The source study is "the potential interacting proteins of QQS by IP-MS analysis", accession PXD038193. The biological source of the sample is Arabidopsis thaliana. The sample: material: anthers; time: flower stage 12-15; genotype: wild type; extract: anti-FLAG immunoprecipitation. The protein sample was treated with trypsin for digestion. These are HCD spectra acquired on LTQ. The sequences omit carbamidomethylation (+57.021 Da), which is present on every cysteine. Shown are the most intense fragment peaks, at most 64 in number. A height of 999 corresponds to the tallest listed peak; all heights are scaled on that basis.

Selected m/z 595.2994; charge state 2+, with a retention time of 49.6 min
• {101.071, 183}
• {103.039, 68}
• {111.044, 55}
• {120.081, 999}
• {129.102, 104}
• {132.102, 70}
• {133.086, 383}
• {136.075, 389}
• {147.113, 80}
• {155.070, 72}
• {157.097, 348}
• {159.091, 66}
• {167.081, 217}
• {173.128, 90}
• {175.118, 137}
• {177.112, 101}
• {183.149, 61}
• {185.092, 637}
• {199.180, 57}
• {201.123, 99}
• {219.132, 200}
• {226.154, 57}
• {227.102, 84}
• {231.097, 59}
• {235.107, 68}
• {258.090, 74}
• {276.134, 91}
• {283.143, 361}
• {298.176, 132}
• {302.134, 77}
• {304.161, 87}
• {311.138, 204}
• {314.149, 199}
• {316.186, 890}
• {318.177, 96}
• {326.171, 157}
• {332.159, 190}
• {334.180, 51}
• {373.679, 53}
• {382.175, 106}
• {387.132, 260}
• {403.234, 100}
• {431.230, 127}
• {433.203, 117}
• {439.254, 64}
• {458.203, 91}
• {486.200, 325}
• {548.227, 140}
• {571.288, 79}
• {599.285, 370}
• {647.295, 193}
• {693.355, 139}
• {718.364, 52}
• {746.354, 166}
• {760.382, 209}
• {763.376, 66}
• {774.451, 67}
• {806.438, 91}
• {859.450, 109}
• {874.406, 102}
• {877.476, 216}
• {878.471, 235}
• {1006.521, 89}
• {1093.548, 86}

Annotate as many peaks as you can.
132.102	y1
219.132	y2
316.186	y3
258.090	b2
387.132	b3
486.200	b4
599.285	b5
746.354	b6
874.406	b7
201.123	y2-H2O
298.176	y3-H2O
458.203	a4
571.288	a5
326.171	internal PEV
439.254	internal PEVL
101.071	imm Q
120.081	imm F

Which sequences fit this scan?
#1 CPEVLFQPSL, probability 99%

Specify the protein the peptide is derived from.
Actin-7 (ACT7, P53492), residues 259 to 268; number of other genes with the same peptide: 4.